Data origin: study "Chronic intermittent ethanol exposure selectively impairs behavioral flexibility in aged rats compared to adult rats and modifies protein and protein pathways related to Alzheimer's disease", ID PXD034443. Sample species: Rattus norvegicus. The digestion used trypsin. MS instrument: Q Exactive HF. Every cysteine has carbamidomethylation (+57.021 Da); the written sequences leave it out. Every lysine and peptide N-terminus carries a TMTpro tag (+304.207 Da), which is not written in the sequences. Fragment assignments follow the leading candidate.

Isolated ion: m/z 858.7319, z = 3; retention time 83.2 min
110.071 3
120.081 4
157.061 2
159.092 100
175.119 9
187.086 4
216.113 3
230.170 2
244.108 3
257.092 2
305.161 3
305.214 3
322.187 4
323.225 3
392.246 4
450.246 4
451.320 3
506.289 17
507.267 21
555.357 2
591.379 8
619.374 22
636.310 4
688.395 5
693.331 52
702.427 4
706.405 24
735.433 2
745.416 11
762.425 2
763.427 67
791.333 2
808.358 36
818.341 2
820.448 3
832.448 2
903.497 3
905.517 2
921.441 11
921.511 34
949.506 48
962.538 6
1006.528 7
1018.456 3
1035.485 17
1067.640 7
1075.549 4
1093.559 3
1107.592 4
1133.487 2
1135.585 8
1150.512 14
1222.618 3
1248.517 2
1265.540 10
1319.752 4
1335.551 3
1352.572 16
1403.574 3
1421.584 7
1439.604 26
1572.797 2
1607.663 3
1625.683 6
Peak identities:
mz,ion
175.119,y(1) +R
322.187,y(2) +F
450.246,y(4) +GA
507.267,y(5) +G
636.310,y(6) +E
693.331,y(7) +G
808.358,y(8) +D
921.441,y(9) +L
1035.485,y(10) +N
1150.512,y(11) +D
1265.540,y(12) +D
1352.572,y(13) +S
1439.604,y(14) +S
1625.683,y(15) +W
392.246,b(1) +S
506.289,b(2) +N
619.374,b(3) +I
706.405,b(4) +S
763.427,b(5) +G
949.506,b(6) +W
1135.585,b(7) +W
1222.618,b(8) +S
305.161,y(2)-NH3
791.333,y(8)-NH3
1018.456,y(10)-NH3
1133.487,y(11)-NH3
1248.517,y(12)-NH3
1335.551,y(13)-NH3
1421.584,y(14)-H2O
1607.663,y(15)-H2O
688.395,b(4)-H2O
745.416,b(5)-H2O
591.379,a(3)
735.433,a(5)
921.511,a(6)
1107.592,a(7)
216.113,internal GW-CO
244.108,internal GW
120.081,F immonium
159.092,W immonium
305.214,intact tag
Possible peptides:
1. SNISGWWSSDDNLDGEGGAFR (confident, 99%)
PTMs: only the fixed ones; Molecular formula: C105[13C]7H161N29[15N]2O39; Precursor mass error: -0.2 ppm; Explained intensity: 89%; Cleavages seen: 19 of 20; Species: Rattus norvegicus; Neutral mass: 2573.174 Da; Stretches of unproven order: G18-A19